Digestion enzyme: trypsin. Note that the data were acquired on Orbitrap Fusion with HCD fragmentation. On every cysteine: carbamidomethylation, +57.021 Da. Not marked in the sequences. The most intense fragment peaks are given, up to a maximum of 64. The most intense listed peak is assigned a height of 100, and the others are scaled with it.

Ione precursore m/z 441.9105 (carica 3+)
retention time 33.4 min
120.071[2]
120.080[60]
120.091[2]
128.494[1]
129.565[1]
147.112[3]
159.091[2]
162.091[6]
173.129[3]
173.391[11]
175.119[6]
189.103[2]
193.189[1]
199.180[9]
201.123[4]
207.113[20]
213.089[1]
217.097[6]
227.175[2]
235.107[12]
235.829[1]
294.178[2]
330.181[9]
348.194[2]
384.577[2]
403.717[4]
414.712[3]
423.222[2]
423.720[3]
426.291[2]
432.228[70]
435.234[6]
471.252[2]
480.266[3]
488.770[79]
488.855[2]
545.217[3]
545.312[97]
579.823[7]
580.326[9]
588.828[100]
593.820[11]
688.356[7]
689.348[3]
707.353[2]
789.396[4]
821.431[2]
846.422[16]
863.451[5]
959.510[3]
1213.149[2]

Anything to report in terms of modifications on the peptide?
No modification to report.

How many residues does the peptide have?
The peptide is 12 residues long.

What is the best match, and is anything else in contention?
FSLIGTGGRPYR
Reliability: 0.99

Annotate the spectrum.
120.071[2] [n/a]
120.080[60] [F immonium]
120.091[2] [n/a]
128.494[1] [n/a]
129.565[1] [n/a]
147.112[3] [n/a]
159.091[2] [n/a]
162.091[6] [n/a]
173.129[3] [int SL-CO]
173.391[11] [n/a]
175.119[6] [y1]
189.103[2] [n/a]
193.189[1] [n/a]
199.180[9] [int LI-CO]
201.123[4] [int SL]
207.113[20] [a2]
213.089[1] [n/a]
217.097[6] [b2-H2O]
227.175[2] [int LI]
235.107[12] [b2]
235.829[1] [n/a]
294.178[2] [n/a]
330.181[9] [b3-H2O]
348.194[2] [b3]
384.577[2] [n/a]
403.717[4] [y7++]
414.712[3] [n/a]
423.222[2] [y8-H2O++]
423.720[3] [y8-NH3++]
426.291[2] [n/a]
432.228[70] [y8++]
435.234[6] [y3]
471.252[2] [n/a]
480.266[3] [n/a]
488.770[79] [y9++]
488.855[2] [n/a]
545.217[3] [n/a]
545.312[97] [y10++]
579.823[7] [y11-H2O++]
580.326[9] [y11-H2O++ iso1]
588.828[100] [y11++]
593.820[11] [n/a]
688.356[7] [y6-NH3]
689.348[3] [n/a]
707.353[2] [n/a]
789.396[4] [y7-NH3]
821.431[2] [n/a]
846.422[16] [y8-NH3]
863.451[5] [y8]
959.510[3] [y9-NH3]
1213.149[2] [n/a]

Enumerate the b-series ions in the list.
b2 and b3.

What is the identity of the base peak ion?
m/z 588.828 corresponds to y11++, i.e. the last 11 residues (SLIGTGGRPYR), charge 2+.

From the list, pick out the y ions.
y1, y3, y7, y8, y9, y10 and y11.